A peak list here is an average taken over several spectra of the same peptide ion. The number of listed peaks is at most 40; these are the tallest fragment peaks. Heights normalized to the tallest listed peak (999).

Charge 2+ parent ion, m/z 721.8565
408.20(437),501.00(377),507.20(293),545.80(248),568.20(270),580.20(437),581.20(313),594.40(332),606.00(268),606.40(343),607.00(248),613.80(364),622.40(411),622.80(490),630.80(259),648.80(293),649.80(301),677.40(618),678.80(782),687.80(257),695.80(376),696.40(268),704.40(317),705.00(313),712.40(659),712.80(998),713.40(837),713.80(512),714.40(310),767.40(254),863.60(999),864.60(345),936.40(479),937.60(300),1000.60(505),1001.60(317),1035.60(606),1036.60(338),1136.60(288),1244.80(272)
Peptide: AKNEHGEAVVTC[Carbamidomethyl]K [99%]
PTMs: carbamidomethylation on C12
Formula: C59H99N19O21S
Monoisotopic mass: 1441.6984 Da
Explained intensity: 50%
Backbone bonds with an ion: 9 of 12
Fragment assignments: 408.20 [y3], 501.00 [y9²⁺], 507.20 [y4], 580.20 [b5], 606.40 [y5], 622.40 [y11²⁺], 648.80 [b12²⁺], 677.40 [y6], 712.80 [precursor-H2O²⁺], 863.60 [y8], 864.60 [y8 iso1], 936.40 [b9], 937.60 [b9 iso1], 1000.60 [y9], 1001.60 [y9 iso1], 1035.60 [b10], 1036.60 [b10 iso1], 1136.60 [b11]

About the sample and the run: The sample is from Danio rerio. For these spectra the fragmentation method was CID. Fragment m/z values are accurate only to about 0.5.